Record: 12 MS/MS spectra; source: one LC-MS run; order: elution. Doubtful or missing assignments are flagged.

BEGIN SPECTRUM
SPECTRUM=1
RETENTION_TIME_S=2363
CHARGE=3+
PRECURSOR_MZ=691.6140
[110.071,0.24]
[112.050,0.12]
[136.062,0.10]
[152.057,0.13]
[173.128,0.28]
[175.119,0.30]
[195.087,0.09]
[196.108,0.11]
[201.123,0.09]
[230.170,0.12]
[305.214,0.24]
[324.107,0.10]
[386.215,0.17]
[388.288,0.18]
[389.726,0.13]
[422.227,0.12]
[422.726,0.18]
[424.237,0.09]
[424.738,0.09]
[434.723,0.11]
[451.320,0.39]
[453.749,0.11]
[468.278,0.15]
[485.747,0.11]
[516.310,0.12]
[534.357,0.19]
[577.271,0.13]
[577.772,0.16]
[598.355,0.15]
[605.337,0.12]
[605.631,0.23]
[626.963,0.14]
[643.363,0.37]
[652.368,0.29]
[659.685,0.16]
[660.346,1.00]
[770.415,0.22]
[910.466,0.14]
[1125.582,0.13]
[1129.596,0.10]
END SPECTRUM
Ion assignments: 175.119 = y1 +R; 468.278 = b1 +[TMTpro]-Y; 605.337 = b2 +H; 660.346 = y6-H3PO4; 434.723 = b5-H3PO4²⁺; 110.071 = imm. H; 305.214 = whole tag
Ranked matches:
* [TMTpro]-YHGHS[Phospho]M[Oxidation]SDPGVS[Phospho]YR, medium
* [TMTpro]-YHGHS[Phospho]M[Oxidation]S[Phospho]DPGVSYR, very low
These differ only in where the modification sits.

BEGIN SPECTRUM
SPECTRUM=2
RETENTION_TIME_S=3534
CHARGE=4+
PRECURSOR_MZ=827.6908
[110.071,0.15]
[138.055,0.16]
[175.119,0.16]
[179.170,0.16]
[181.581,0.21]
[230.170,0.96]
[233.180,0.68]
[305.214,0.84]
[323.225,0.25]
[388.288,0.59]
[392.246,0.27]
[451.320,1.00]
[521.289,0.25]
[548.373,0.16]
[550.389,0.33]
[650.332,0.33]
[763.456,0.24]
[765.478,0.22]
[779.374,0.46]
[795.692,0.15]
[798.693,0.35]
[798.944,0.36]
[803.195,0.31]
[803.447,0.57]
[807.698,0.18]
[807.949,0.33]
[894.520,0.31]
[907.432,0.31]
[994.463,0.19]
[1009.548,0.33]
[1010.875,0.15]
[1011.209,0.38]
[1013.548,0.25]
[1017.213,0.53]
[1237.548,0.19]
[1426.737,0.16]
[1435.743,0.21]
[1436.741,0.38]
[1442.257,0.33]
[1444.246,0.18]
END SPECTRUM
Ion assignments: 451.320 = y1 +K[TMTpro]; 550.389 = y2 +V; 765.478 = y4 +TN; 894.520 = y5 +E; 1009.548 = y6 +D; 392.246 = b1 +[TMTpro]-S; 521.289 = b2 +E; 650.332 = b3 +E; 779.374 = b4 +E; 907.432 = b5 +Q; 994.463 = b6 +S; 1237.548 = b9-H3PO4; 803.195 = precursor-H3PO4⁴⁺; 305.214 = whole tag; 803.447 = precursor-H3PO4⁴⁺ M+1
Ranked matches:
* [TMTpro]-SEEEQSSS[Phospho]SVK[TMTpro]K[TMTpro]DETNVK[TMTpro], low
* [TMTpro]-SEEEQSSSS[Phospho]VK[TMTpro]K[TMTpro]DETNVK[TMTpro], very low
* [TMTpro]-SEEEQSS[Phospho]SSVK[TMTpro]K[TMTpro]DETNVK[TMTpro], very low
These differ only in where the modification sits.
Source protein: Heterogeneous nuclear ribonucleoproteins C1/C2 (HNRNPC, P07910)

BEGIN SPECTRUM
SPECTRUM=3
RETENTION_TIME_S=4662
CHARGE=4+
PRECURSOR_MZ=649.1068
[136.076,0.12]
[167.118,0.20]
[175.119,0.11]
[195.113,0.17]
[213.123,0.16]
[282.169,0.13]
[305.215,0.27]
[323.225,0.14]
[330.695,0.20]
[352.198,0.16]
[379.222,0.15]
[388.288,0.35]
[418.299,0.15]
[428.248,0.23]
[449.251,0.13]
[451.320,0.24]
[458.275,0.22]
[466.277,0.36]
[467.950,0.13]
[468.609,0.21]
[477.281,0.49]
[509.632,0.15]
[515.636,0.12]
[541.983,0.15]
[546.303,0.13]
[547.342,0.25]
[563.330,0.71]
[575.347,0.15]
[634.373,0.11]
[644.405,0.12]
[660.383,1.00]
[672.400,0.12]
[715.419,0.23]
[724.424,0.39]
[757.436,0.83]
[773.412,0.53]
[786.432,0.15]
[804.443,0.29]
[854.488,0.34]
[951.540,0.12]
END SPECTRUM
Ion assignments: 175.119 = y1 +R; 466.277 = y4 +PPP; 563.330 = y5 +P; 282.169 = y5²⁺; 660.383 = y6 +P; 330.695 = y6²⁺; 757.436 = y7 +P; 379.222 = y7²⁺; 854.488 = y8 +P; 951.540 = y9 +P; 418.299 = b1 +[TMTpro]-L; 547.342 = b2 +E; 634.373 = b3 +S; 773.412 = b9²⁺; 352.198 = y3-NH3; 449.251 = y4-NH3; 546.303 = y5-NH3; 804.443 = b5-H3PO4; 724.424 = b9-H3PO4²⁺; 167.118 = int. PP-CO; 195.113 = int. PP; 644.405 = int. PK[TMTpro]GG; 305.215 = whole tag
Ranked matches:
* [TMTpro]-LESTS[Phospho]PK[TMTpro]GGPPPPPPPPPR, medium
* [TMTpro]-LEST[Phospho]SPK[TMTpro]GGPPPPPPPPPR, very low
These differ only in where the modification sits.
Source protein: Protein ENL (MLLT1, Q03111)

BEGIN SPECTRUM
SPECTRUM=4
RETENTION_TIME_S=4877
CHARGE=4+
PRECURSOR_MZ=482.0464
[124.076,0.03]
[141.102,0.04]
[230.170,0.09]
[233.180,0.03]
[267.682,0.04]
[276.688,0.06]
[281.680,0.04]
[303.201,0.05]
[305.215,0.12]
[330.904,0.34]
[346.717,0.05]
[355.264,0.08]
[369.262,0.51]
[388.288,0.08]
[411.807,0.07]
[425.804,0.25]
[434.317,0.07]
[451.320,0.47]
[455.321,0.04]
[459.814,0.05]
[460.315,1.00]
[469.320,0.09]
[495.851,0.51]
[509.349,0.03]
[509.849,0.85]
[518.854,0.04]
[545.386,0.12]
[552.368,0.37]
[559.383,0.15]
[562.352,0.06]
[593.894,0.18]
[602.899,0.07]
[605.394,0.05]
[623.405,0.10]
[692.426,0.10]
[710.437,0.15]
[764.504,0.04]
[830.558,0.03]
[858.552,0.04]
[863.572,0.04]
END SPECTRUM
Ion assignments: 451.320 = y1 +K[TMTpro]; 552.368 = y2 +T; 276.688 = y2²⁺; 623.405 = y3 +A; 710.437 = y4 +S; 369.262 = b1²⁺ +[TMTpro]-K[TMTpro]; 425.804 = b2²⁺ +I; 267.682 = y2-H2O²⁺; 605.394 = y3-H2O; 303.201 = y3-H2O²⁺; 692.426 = y4-H2O; 346.717 = y4-H2O²⁺; 460.315 = b3-H3PO4²⁺; 509.849 = b4-H3PO4²⁺; 559.383 = b5-H3PO4²⁺; 602.899 = b6-H3PO4²⁺; 305.215 = whole tag
Ranked matches:
* [TMTpro]-K[TMTpro]IS[Phospho]VVSATK[TMTpro], high
Formula: C65[13C]21H153N14[15N]6O25P
Calculated mass: 1924.1580 Da
Bond coverage: 6 of 8
Source protein: Apoptotic chromatin condensation inducer in the nucleus (ACIN1, Q9UKV3)

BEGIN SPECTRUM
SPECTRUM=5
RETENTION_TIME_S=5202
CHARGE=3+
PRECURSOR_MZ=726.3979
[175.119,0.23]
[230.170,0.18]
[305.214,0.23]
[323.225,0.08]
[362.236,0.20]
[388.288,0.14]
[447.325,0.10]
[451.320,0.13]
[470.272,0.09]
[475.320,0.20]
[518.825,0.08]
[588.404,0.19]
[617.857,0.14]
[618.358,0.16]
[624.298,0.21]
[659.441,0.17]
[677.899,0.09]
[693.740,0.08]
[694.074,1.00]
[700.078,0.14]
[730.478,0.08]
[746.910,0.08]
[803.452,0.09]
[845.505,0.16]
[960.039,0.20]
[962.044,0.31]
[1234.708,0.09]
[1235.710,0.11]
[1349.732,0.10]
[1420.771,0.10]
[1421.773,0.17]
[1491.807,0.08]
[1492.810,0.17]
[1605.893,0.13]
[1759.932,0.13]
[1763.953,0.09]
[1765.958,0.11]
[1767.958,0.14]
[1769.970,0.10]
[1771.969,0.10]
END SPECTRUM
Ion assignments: 175.119 = y1 +R; 518.825 = y7²⁺; 362.236 = b1 +[TMTpro]-G; 475.320 = b2 +I; 588.404 = b3 +L; 659.441 = b4 +A; 730.478 = b5 +A; 845.505 = b6 +D; 1234.708 = y9-H3PO4; 617.857 = y9-H3PO4²⁺; 1349.732 = y10-H3PO4; 1420.771 = y11-H3PO4; 1491.807 = y12-H3PO4; 447.325 = a2; 693.740 = precursor-H3PO4³⁺; 305.214 = whole tag; 618.358 = y9-H3PO4²⁺ M+1; 1235.710 = y9-H3PO4 M+1
Ranked matches:
* [TMTpro]-GILAADES[Phospho]TGSIAK[TMTpro]R, fairly high
* [TMTpro]-GILAADESTGS[Phospho]IAK[TMTpro]R, very low
These differ only in where the modification sits.
Formula: C78[13C]14H160N21[15N]4O32P
Calculated mass: 2176.1750 Da
Bond coverage: 8 of 14
Source protein: Fructose-bisphosphate aldolase A (ALDOA, P04075)

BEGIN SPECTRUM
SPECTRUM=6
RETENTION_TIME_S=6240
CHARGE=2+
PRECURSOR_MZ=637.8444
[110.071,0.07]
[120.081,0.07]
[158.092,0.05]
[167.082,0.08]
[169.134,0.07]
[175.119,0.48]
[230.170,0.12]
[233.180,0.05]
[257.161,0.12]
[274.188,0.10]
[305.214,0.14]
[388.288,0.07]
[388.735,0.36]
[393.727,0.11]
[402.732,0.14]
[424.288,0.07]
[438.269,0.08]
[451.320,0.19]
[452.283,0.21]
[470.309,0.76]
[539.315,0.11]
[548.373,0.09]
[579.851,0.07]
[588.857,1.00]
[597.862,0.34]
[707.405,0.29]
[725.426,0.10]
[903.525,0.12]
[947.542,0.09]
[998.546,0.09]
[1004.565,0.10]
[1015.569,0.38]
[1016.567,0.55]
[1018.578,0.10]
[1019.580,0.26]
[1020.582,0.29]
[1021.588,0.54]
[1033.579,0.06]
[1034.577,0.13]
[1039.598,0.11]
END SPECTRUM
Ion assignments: 175.119 = y1 +R; 274.188 = y2 +V; 470.309 = y4 +PV; 452.283 = b1 +[TMTpro]-F; 539.315 = b2 +S; 158.092 = y1-NH3; 257.161 = y2-NH3; 725.426 = y7-H3PO4; 707.405 = b4-H3PO4; 903.525 = b6-H3PO4; 424.288 = a1; 588.857 = precursor-H3PO4²⁺; 120.081 = imm. F; 305.214 = whole tag
Ranked matches:
* [TMTpro]-FSVS[Phospho]PVVR, high
Formula: C49[13C]7H93N12[15N]2O17P
Calculated mass: 1273.6756 Da
Bond coverage: 5 of 7
Source protein: Elongation factor 2 (EEF2, P13639)

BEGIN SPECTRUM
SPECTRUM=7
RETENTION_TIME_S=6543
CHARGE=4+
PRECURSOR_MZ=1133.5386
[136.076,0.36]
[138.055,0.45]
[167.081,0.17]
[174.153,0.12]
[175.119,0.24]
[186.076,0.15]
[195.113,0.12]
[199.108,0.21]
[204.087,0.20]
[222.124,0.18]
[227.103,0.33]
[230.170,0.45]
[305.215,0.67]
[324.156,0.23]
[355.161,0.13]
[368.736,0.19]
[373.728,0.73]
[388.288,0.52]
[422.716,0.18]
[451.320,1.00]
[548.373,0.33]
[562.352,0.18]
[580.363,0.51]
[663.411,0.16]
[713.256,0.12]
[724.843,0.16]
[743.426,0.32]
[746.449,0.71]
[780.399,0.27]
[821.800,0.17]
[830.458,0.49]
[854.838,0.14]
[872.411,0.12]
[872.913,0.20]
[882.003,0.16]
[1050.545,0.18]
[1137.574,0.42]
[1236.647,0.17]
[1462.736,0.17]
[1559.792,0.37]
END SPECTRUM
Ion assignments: 451.320 = y1 +K[TMTpro]; 580.363 = y2 +E; 743.426 = y3 +Y; 830.458 = y4 +S; 1050.545 = y6 +GY; 1137.574 = y7 +S; 1236.647 = y8 +V; 1462.736 = y10 +PE; 1559.792 = y11 +P; 780.399 = y11²⁺; 663.411 = b3 +[TMTpro]-TTR; 422.716 = b4²⁺ +T[Phospho]; 562.352 = y2-H2O; 746.449 = b4-H3PO4; 373.728 = b4-H3PO4²⁺; 872.411 = b13-H3PO4²⁺; 195.113 = int. PP; 199.108 = int. PE-CO; 227.103 = int. PE; 324.156 = int. PPE; 136.076 = imm. Y; 305.215 = whole tag; 872.913 = b13-H3PO4²⁺ M+1
Ranked matches:
* [TMTpro]-TTRT[Phospho]PEEGGYSYDISEK[TMTpro]TTS[Phospho]PPEVSGYSYEK[TMTpro], low
* [TMTpro]-TTRT[Phospho]PEEGGYSYDIS[Phospho]EK[TMTpro]TTSPPEVSGYSYEK[TMTpro], very low
* [TMTpro]-TTRT[Phospho]PEEGGYSYDISEK[TMTpro]T[Phospho]TSPPEVSGYSYEK[TMTpro], very low
* [TMTpro]-TTRT[Phospho]PEEGGYSYDISEK[TMTpro]TT[Phospho]SPPEVSGYSYEK[TMTpro], very low
These differ only in where the modification sits.
Source protein: Microtubule-associated protein 1B (MAP1B, P46821)

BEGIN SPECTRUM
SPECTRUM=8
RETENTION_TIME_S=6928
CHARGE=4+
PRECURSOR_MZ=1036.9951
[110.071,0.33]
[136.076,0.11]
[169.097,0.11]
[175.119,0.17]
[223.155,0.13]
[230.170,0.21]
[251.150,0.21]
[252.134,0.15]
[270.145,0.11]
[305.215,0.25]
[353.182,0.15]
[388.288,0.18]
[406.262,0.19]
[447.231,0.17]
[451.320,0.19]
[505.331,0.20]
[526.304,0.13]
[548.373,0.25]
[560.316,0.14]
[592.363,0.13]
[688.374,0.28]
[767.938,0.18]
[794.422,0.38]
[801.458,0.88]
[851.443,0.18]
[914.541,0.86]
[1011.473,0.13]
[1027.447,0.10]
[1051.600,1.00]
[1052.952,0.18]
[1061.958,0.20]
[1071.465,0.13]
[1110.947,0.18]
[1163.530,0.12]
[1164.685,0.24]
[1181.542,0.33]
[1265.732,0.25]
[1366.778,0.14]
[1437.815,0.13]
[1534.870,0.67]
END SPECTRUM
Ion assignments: 175.119 = y1 +R; 447.231 = y4 +SGQ; 560.316 = y5 +L; 688.374 = y6 +Q; 801.458 = y7 +L; 914.541 = y8 +L; 1051.600 = y9 +H; 526.304 = y9²⁺; 1164.685 = y10 +L; 1265.732 = y11 +T; 1366.778 = y12 +T; 1437.815 = y13 +A; 1534.870 = y14 +P; 767.938 = y14²⁺; 406.262 = b1 +[TMTpro]-T; 505.331 = b2 +V; 592.363 = b3 +S; 794.422 = b5 +SD; 851.443 = b6 +G; 1011.473 = b7 +C[Carbamidomethyl]; 1181.542 = b9-H3PO4; 1027.447 = b17-H3PO4²⁺; 1110.947 = b18-H2O²⁺; 169.097 = int. PA; 223.155 = int. LH-CO; 251.150 = int. LH; 252.134 = int. TPA-H2O; 270.145 = int. TPA; 110.071 = imm. H; 305.215 = whole tag
Ranked matches:
* [TMTpro]-TVSSDGC[Carbamidomethyl]ST[Phospho]PSREEGGC[Carbamidomethyl]SLASTPATTLHLLQLSGQR, low
* [TMTpro]-TVSSDGC[Carbamidomethyl]S[Phospho]TPSREEGGC[Carbamidomethyl]SLASTPATTLHLLQLSGQR, very low
* [TMTpro]-TVSSDGC[Carbamidomethyl]STPS[Phospho]REEGGC[Carbamidomethyl]SLASTPATTLHLLQLSGQR, very low
* [TMTpro]-TVSSDGC[Carbamidomethyl]STPSREEGGC[Carbamidomethyl]SLAST[Phospho]PATTLHLLQLSGQR, very low
These differ only in where the modification sits.
Source protein: TP53-binding protein 1 (TP53BP1, Q12888)

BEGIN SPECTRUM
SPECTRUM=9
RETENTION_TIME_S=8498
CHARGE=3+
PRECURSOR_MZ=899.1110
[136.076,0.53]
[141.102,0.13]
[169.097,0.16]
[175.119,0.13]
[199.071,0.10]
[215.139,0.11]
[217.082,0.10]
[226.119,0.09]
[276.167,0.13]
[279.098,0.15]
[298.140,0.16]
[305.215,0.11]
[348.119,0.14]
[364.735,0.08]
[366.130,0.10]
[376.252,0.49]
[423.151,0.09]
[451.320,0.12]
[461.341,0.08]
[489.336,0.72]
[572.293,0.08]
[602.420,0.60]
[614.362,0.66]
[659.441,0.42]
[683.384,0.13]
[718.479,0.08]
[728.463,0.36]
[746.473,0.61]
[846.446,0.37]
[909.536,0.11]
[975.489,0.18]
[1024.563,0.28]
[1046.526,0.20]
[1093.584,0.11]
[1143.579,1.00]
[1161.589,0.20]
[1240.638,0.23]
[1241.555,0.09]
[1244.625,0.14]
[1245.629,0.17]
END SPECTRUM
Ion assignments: 175.119 = y1 +R; 276.167 = y2 +T; 614.362 = y5 +PQL; 1241.555 = y10; 376.252 = b1 +[TMTpro]-A; 489.336 = b2 +I; 602.420 = b3 +L; 659.441 = b4 +G; 746.473 = b5 +S; 909.536 = b6 +Y; 1024.563 = b7 +D; 1240.638 = b9 +SE; 683.384 = y6-H3PO4; 846.446 = y7-H3PO4; 975.489 = y8-H3PO4; 1046.526 = y9-H3PO4; 1143.579 = y10-H3PO4; 572.293 = y10-H3PO4²⁺; 1244.625 = y11-H3PO4; 728.463 = b5-H2O; 1093.584 = b8-H2O; 461.341 = a2; 718.479 = a5; 141.102 = int. PA-CO; 169.097 = int. PA; 199.071 = int. SE-H2O; 215.139 = int. LT; 217.082 = int. SE; 226.119 = int. PQ; 279.098 = int. YD; 298.140 = int. PAE; 348.119 = int. SYD-H2O; 366.130 = int. SYD; 423.151 = int. GSYD; 136.076 = imm. Y; 305.215 = whole tag; 1245.629 = y11-H3PO4 M+1
Ranked matches:
* [TMTpro]-AILGSYDSELTPAEYS[Phospho]PQLTR, high
Formula: C110[13C]7H185N26[15N]2O42P
Calculated mass: 2694.3114 Da
Bond coverage: 12 of 20
Source protein: Mitotic spindle assembly checkpoint protein MAD1 (MAD1L1, Q9Y6D9)

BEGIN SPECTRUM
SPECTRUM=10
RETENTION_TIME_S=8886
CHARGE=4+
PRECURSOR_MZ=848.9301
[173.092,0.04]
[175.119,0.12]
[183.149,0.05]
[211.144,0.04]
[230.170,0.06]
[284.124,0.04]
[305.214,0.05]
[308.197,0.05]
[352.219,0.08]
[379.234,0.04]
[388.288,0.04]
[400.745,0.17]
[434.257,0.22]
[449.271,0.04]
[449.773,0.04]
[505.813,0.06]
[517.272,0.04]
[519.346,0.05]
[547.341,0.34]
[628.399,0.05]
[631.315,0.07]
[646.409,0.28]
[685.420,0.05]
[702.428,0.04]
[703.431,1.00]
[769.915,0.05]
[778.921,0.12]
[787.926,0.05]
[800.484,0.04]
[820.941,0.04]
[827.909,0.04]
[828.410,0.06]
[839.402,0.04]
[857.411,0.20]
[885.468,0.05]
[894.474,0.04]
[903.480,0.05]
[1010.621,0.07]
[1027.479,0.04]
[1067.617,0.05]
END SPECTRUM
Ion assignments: 175.119 = y1 +R; 517.272 = y4 +VQD; 631.315 = y5 +N; 857.411 = y7 +PE; 827.909 = y11²⁺; 434.257 = b1 +[TMTpro]-E; 547.341 = b2 +L; 646.409 = b3 +V; 703.431 = b4 +G; 800.484 = b5 +P; 1010.621 = b7 +PL; 839.402 = y7-H2O; 1027.479 = y9-H3PO4; 778.921 = y11-H3PO4²⁺; 628.399 = b3-H2O; 685.420 = b4-H2O; 519.346 = a2; 183.149 = int. PL-CO; 211.144 = int. PL; 308.197 = int. PPL; 379.234 = int. PPLA; 305.214 = whole tag; 828.410 = y11²⁺ M+1
Ranked matches:
* [TMTpro]-ELVGPPLAETVFT[Phospho]PK[TMTpro]TS[Phospho]PENVQDR, medium
* [TMTpro]-ELVGPPLAET[Phospho]VFTPK[TMTpro]TS[Phospho]PENVQDR, very low
* [TMTpro]-ELVGPPLAETVFT[Phospho]PK[TMTpro]T[Phospho]SPENVQDR, very low
These differ only in where the modification sits.
Source protein: E3 SUMO-protein ligase RanBP2 (RANBP2, P49792)

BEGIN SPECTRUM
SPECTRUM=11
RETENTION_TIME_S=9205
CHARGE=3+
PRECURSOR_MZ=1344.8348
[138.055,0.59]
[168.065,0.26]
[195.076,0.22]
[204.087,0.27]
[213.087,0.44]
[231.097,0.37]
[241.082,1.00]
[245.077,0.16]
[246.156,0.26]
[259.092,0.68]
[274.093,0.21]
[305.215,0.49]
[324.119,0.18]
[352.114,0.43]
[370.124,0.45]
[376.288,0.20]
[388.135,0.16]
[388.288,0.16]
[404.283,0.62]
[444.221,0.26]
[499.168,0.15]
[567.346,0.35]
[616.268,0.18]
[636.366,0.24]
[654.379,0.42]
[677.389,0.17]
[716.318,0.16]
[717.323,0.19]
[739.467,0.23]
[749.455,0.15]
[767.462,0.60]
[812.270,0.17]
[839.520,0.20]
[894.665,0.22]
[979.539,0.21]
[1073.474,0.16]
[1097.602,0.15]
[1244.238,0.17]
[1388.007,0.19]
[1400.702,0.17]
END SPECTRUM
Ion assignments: 404.283 = b1 +[TMTpro]-V; 567.346 = b2 +Y; 654.379 = b3 +S; 767.462 = b4 +L; 979.539 = b6 +PD; 231.097 = y2-H2O; 636.366 = b3-H2O; 749.455 = b4-H2O; 376.288 = a1; 739.467 = a4; 370.124 = int. EEE-H2O; 388.135 = int. EEE; 305.215 = whole tag
Ranked matches:
* [TMTpro]-VYSLPDGT[Phospho]FS[Phospho]SDEDEEEEEEEEEEEEEEET, very low
* [TMTpro]-VYSLPDGT[Phospho]FSS[Phospho]DEDEEEEEEEEEEEEEEET, very low
* [TMTpro]-VYSLPDGT[Phospho]FSSDEDEEEEEEEEEEEEEEET[Phospho], very low
* [TMTpro]-VYSLPDGTFS[Phospho]S[Phospho]DEDEEEEEEEEEEEEEEET, very low
These differ only in where the modification sits.

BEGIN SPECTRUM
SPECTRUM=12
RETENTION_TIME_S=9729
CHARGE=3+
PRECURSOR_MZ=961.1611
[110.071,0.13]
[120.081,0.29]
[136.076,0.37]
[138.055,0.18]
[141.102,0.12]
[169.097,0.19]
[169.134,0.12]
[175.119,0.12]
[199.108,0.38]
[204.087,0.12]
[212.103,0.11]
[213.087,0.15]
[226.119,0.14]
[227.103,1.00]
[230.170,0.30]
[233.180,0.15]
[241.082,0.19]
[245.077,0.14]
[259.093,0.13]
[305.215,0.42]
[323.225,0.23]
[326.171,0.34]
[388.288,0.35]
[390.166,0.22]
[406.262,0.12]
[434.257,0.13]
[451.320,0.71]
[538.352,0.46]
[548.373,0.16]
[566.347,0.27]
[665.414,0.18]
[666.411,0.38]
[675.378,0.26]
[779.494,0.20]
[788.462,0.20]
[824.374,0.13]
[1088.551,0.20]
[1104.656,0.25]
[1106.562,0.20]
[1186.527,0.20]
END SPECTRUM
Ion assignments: 451.320 = y1 +K[TMTpro]; 538.352 = y2 +S; 666.411 = y3 +Q; 779.494 = y4 +I; 1104.656 = y7 +PEV; 406.262 = b1 +[TMTpro]-T; 675.378 = b3-H3PO4; 788.462 = b4-H3PO4; 1106.562 = b7-H3PO4; 1186.527 = b7-H2O; 326.171 = int. PEV; 390.166 = int. PEY; 136.076 = imm. Y; 305.215 = whole tag
Ranked matches:
* [TMTpro]-TWT[Phospho]LC[Carbamidomethyl]GTPEYLAPEVIQSK[TMTpro], fairly high
Formula: C115[13C]14H204N25[15N]4O40PS
Calculated mass: 2880.4630 Da
Bond coverage: 6 of 18

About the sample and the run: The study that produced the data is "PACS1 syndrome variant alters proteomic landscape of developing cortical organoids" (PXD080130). The material is from Homo sapiens. Experimental condition: material: cortical organoids. Peptides were produced with trypsin as the protease. Recorded with HCD fragmentation (instrument: Orbitrap Fusion Lumos).